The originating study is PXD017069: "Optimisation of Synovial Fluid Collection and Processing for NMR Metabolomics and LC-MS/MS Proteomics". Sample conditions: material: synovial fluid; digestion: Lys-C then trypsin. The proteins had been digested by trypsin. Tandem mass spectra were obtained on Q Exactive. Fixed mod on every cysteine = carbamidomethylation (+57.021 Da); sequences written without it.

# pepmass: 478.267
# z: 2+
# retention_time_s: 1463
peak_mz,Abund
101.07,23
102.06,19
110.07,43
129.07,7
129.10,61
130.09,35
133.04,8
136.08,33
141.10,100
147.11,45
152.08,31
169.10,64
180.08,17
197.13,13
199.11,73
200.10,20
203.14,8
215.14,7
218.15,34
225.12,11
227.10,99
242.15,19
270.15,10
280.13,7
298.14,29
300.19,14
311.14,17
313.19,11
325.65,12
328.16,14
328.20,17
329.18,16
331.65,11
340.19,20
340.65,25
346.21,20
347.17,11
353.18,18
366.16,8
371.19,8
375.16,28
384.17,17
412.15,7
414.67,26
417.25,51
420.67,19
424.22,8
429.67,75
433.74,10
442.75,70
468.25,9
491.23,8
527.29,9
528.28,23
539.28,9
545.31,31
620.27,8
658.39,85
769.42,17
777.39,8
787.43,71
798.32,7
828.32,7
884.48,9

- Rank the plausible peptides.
  APELQAQAK (confident)

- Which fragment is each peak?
  y_1 +K = 147.11 | y_2 +A = 218.15 | y_3 +Q = 346.21 | y_4 +A = 417.25 | y_5 +Q = 545.31 | y_6 +L = 658.39 | y_7 +E = 787.43 | y_8 +P = 884.48 | y_8^2 = 442.75 | b_2 +AP = 169.10 | b_3 +E = 298.14 | b_5 +LQ = 539.28 | y_1-H2O = 129.10 | y_1-NH3 = 130.09 | y_3-H2O = 328.20 | y_3-NH3 = 329.18 | y_5-NH3 = 528.28 | y_7-H2O = 769.42 | y_8-H2O^2 = 433.74 | b_3-H2O = 280.13 | a_2 = 141.10 | a_3 = 270.15 | internal-PE-CO = 199.11 | internal-QA = 200.10 | internal-PE = 227.10 | internal-LQ = 242.15 | internal-LQA = 313.19 | internal-QAQ = 328.16 | internal-PEL = 340.19 | internal-ELQ-H2O = 353.18 | internal-ELQ = 371.19 | internal-PELQ = 468.25 | imm Q = 101.07 | imm E = 102.06

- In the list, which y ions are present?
  y1, y2, y3, y4, y5, y6, y7 and y8.

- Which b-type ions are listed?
  b2, b3 and b5.